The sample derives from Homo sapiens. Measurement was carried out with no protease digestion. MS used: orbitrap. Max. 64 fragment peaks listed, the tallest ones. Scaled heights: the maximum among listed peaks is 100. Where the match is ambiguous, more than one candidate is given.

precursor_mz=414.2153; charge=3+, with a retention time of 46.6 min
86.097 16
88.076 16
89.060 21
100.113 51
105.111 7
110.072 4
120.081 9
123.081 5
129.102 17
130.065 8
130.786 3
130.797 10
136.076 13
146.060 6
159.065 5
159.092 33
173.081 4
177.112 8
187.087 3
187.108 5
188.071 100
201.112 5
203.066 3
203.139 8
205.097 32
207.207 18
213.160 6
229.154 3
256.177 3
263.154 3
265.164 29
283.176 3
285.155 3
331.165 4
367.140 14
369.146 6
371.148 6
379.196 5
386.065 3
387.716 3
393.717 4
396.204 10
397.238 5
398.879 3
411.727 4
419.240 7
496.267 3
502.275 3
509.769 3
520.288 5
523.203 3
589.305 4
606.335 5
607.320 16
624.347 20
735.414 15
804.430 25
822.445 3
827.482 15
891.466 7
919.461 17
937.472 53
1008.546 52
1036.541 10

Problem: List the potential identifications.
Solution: RVYTSKSDVW (prob. 0.99)

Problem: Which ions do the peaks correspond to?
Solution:
  205.10 y_1
  256.18 b_2
  419.24 b_3
  520.29 b_4
  607.32 b_5
  735.41 b_6
  822.45 b_7
  411.73 b_7 2+
  937.47 b_8
  1036.54 b_9
  187.09 y_1-H2O
  120.08 b_2-NH3 2+
  502.28 b_4-H2O
  589.31 b_5-H2O
  804.43 b_7-H2O
  919.46 b_8-H2O
  509.77 b_9-H2O 2+
  1008.55 a_9
  136.08 imm. Y
  159.09 imm. W

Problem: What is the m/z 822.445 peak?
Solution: m/z 822.445 is labelled b_7, which refers to the first 7 residues (RVYTSKS), charge 1+.

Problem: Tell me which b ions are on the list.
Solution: b2, b3, b4, b5, b6, b7, b8 and b9.

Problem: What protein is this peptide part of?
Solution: Tyrosine-protein kinase Mer (MERTK, Q12866), residues 775 to 784 (not unique: other genes encoding it, 1).